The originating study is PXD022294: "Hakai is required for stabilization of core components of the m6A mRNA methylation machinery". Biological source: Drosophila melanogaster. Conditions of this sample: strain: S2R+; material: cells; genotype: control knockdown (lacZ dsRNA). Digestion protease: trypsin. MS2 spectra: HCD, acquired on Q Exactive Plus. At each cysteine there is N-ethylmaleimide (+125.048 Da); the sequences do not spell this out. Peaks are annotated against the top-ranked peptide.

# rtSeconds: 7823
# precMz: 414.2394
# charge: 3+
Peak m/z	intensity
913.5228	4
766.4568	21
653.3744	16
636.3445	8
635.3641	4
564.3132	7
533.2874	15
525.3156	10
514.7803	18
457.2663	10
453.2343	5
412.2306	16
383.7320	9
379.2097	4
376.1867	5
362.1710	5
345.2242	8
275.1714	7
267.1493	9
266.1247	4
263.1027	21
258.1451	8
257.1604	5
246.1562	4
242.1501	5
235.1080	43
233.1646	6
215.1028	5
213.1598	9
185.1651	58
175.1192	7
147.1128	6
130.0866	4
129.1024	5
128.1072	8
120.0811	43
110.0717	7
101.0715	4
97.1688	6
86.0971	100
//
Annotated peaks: 147.1128 y1+ +K, 275.1714 y2+ +Q, 412.2306 y3+ +H, 525.3156 y4+ +L, 653.3744 y5+ +Q, 766.4568 y6+ +L, 383.7320 y6++, 913.5228 y7+ +F, 457.2663 y7++, 514.7803 y8++ +D, 564.3132 y9++ +V, 213.1598 b2+ +LV, 129.1024 y1-H2O+, 130.0866 y1-NH3+, 257.1604 y2-H2O+, 258.1451 y2-NH3+, 636.3445 y5-NH3+, 185.1651 a2+, 215.1028 int. VD, 235.1080 int. DF-CO, 242.1501 int. LQ, 263.1027 int. DF, 266.1247 int. HQ, 362.1710 int. VDF, 376.1867 int. DFL, 379.2097 int. QLH, 86.0971 imm(L/I), 101.0715 imm(Q), 110.0717 imm(H), 120.0811 imm(F)
Match: LVDFLQLHQK
ID confidence: firm, 99%
Runners-up: none
Mods: none
Molecular formula: C58H93N15O15
Calculated mass: 1239.6976 Da
Mass error: -1.0 ppm
Backbone bonds with an ion: 9 of 9
Source protein: Putative ATP-dependent RNA helicase BoYb (BoYb, Q9VNP5)
Protein positions: 450-459
Organism: Drosophila melanogaster
Measured neutral mass: 1239.696 Da
Order not shown by the fragments: none